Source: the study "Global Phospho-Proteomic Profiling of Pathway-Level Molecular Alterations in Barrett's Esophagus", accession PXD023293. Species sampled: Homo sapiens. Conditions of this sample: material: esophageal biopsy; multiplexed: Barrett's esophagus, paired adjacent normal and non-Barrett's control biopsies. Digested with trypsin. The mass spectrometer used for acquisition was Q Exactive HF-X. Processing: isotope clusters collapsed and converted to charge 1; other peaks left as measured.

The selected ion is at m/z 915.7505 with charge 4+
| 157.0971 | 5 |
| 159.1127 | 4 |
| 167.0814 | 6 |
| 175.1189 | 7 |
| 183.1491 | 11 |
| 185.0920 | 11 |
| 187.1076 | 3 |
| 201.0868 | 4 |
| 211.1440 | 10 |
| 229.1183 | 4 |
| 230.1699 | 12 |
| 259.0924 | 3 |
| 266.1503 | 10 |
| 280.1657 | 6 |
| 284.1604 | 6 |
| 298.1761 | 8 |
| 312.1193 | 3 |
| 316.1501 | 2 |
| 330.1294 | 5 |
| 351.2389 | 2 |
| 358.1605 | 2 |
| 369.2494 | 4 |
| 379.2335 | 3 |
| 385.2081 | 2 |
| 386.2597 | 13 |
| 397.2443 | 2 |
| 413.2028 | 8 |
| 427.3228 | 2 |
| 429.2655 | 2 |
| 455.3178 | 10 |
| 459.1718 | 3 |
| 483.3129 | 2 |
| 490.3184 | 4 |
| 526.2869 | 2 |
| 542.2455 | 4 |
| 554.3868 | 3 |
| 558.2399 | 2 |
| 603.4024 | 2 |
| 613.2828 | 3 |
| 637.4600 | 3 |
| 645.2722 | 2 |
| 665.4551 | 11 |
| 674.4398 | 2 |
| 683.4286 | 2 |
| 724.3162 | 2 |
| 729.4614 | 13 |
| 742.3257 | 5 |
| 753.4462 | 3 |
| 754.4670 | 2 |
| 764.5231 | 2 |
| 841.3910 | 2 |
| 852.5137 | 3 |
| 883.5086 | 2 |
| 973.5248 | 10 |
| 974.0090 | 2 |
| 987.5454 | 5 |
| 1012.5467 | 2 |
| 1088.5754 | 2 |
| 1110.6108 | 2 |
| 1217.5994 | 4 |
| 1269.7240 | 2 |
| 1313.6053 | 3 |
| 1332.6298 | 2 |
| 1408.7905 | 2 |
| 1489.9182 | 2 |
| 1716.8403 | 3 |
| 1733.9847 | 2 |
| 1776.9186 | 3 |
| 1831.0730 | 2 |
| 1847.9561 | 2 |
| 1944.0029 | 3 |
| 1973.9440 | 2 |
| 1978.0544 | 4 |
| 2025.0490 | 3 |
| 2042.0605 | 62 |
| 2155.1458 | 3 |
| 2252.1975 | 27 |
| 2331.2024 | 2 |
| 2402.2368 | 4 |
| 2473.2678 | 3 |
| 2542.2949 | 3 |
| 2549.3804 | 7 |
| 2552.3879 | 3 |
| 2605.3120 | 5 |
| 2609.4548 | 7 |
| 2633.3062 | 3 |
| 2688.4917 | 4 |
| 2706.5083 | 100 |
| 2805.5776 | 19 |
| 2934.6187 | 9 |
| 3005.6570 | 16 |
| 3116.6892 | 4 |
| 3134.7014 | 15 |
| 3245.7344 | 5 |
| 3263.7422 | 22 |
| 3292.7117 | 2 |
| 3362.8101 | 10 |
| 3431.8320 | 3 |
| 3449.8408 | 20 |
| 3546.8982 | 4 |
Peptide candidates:
* LPSVEEAEVPK(tmt)PLPPASK(tmt)DEDEDIQSILR | confident
Modified residues: a TMT 6/10/11-plex tag on K11 and a TMT 6/10/11-plex tag on K18 | Calculated mass: 3658.9711 Da | Intensity explained: 82% | Bonds covered: 20 of 28 | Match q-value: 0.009 | From protein: Ladinin-1 (LAD1, O00515) | Organism: Homo sapiens | Precursor neutral mass: 3658.973 Da | Residues whose order the peaks leave open: S17-K18, E20-D21, E22-D23, I24-L28
Ions assigned:
2706.5083 y(20)
2042.0605 y(16)
2252.1975 y(18)
3263.7422 y(25)
3449.8408 y(27)
2805.5776 y(21)
3005.6570 y(23)
3134.7014 y(24)
729.4614 y(6)
230.1699 intact tag
185.0920 int PS
665.4551 int PK(tmt)PL
183.1491 a(2)
973.5248 y(8)
3362.8101 y(26)
455.3178 int PK(tmt)
266.1503 int PPA
211.1440 b(2)
2934.6187 y(22)
413.2028 int PSVE
298.1761 b(3)
175.1189 y(1)
2609.4548 y(19)
284.1604 int PSV
280.1657 b(3)-H2O
167.0814 int PS-H2O
3245.7344 y(25)-H2O
330.1294 int EEA
157.0971 int PS-CO
159.1127 int SV-CO
3116.6892 y(24)-H2O
1217.5994 y(10)
2688.4917 y(20)-H2O
369.2494 a(4)
201.0868 int EA
3546.8982 y(28)
229.1183 int VE
542.2455 int PSVEE
312.1193 int EEA-H2O
1776.9186 y(13)
554.3868 int VPK(tmt)
613.2828 int PSVEEA
2025.0490 y(16)-NH3
187.1076 int SV
459.1718 int EEAE
3431.8320 y(27)-H2O
379.2335 b(4)-H2O
259.0924 int EE
2155.1458 y(17)
683.4286 int EVPK(tmt)
1847.9561 y(14)
358.1605 int VEE
526.2869 b(5)
316.1501 int SVE
397.2443 b(4)
1332.6298 y(11)
427.3228 int PK(tmt)-CO
1408.7905 b(11)